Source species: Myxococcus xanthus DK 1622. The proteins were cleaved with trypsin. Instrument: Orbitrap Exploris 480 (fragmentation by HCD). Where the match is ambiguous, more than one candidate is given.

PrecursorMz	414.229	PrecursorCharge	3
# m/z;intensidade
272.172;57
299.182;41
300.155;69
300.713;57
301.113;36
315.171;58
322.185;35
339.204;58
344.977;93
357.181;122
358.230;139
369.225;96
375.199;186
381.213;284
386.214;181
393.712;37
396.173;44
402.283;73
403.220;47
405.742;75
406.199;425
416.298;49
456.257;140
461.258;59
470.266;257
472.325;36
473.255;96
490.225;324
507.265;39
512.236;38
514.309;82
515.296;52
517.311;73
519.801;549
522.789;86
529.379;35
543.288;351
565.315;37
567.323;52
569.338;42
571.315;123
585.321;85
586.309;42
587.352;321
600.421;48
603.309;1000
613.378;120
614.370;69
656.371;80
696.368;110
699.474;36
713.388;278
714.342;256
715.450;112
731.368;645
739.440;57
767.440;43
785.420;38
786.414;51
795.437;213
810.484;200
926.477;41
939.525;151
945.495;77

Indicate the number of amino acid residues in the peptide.
The peptide has 11 residues.

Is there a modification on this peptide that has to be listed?
No, none.

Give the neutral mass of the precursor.
1239.665 Da, where the mass equals 3 times (m/z − 1.00728).

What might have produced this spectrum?
AMVEALRPEPK
Confidence: 99%

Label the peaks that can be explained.
470.266	y4
739.440	y6
810.484	y7
405.742	y7^2
939.525	y8
519.801	y9^2
585.321	y10^2
386.214	b7^2
461.258	y8-H2O^2
Looks chimeric with: LGLSSPPR/2 at m/z 413.74, with y2 272.172, y3 369.225, y4 456.257, y5 543.288, y6 656.371